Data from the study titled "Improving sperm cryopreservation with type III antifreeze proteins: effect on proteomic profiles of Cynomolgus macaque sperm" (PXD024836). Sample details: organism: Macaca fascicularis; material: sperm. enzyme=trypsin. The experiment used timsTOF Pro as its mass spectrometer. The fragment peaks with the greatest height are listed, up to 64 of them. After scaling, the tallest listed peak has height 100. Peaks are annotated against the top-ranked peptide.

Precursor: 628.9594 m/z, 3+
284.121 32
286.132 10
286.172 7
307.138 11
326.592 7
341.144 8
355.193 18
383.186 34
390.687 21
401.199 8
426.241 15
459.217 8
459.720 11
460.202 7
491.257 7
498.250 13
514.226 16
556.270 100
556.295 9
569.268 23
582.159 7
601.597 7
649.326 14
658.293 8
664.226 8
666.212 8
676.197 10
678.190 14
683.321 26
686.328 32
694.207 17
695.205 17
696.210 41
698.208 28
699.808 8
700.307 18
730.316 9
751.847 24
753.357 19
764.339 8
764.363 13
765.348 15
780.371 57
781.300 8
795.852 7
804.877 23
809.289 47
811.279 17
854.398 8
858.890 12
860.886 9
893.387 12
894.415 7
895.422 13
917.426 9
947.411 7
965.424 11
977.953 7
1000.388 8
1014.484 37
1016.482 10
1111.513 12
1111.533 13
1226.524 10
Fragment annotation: b3+ (284.12), a4+ (355.19), b4+ (383.19), y7++ (390.69), y4+ (426.24), y8++ (459.22), b5+ (514.23), y10++ (556.27), y6+ (683.32), y12++ (686.33), b13++ (730.32), y13++ (751.85), y7+ (780.37), y15++ (858.89), y16++ (894.42), y8+ (917.43), y9+ (1014.48), y10+ (1111.53)
Sequence: PADVMPYPPHPPC[+57.0215]PPGR
Confidence in the match: very strong
PTMs: carbamidomethylation on C13 | Theoretical neutral mass: 1883.8811 Da | Share of listed intensity explained: 44% | Cleavages seen: 11 of 16 | Peptide ends: one end was not made by the enzyme